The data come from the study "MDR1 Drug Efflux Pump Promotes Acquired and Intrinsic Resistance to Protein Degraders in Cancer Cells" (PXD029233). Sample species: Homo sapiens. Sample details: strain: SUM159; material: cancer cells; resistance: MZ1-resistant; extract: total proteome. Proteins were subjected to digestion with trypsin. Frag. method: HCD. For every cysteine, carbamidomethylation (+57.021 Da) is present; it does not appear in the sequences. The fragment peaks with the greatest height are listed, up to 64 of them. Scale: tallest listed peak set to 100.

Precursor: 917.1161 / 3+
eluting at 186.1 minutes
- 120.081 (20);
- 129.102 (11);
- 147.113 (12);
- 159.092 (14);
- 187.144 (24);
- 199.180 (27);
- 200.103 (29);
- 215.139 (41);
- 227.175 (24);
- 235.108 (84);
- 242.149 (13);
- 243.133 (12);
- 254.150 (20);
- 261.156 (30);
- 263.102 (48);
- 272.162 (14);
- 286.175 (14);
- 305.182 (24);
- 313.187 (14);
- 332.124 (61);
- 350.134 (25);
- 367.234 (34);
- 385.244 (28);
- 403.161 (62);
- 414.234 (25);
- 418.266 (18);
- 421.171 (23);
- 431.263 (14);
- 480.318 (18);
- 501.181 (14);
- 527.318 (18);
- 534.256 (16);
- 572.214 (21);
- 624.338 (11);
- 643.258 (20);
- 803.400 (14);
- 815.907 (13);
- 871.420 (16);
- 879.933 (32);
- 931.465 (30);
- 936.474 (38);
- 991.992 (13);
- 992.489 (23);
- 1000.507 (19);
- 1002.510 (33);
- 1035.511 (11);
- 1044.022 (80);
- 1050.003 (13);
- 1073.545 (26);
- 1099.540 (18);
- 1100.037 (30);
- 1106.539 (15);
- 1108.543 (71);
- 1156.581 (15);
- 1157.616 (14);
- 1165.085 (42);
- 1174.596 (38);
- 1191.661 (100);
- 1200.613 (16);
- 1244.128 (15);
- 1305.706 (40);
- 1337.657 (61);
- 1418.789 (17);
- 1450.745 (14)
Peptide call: DFSALESQLQDTQELLQEENRQK (99%)
Modified residues: none
Molecular formula: C115H185N33O45
Cleavages seen: 12 of 22
Source protein: Myosin-9 (MYH9, P35579)
Taxon: Homo sapiens
Precursor neutral mass: 2748.326 Da
What each peak is: 235.108: a2 | 1044.022: y17++ | 1108.543: y18++ | 403.161: b4-H2O | 332.124: b3-H2O | 263.102: b2 | 1165.085: y19++ | 215.139: internal LE-CO | 936.474: y15++ | 879.933: y14++ | 931.465: y7 | 1100.037: y18-NH3++ | 350.134: b3 | 421.171: b4 | 992.489: y16-NH3++ isotope | 254.150: internal SAL-H2O | 120.081: Imm-F | 1000.507: y16++ | 1099.540: y18-H2O++ | 1200.613: y20++ | 871.420: y14-NH3++ | 534.256: b5 | 1156.581: y19-NH3++ | 1244.128: y21++ | 272.162: internal SAL | 803.400: y6 | 815.907: y13++ | 991.992: y16-NH3++ | 242.149: internal QL | 147.113: y1 | 243.133: internal LE | 1035.511: y17-NH3++ | 129.102: y1-H2O
Another precursor seems to contribute: LLGTIYTAAEEIEAVGGK, charge 2, m/z 918.00; its peaks: 227.175: b2 | 261.156: y3 | 385.244: b4 | 431.263: y5 | 1002.510: y10 | 1073.545: y11 | 1174.596: y12 | 1337.657: y13 | 1450.745: y14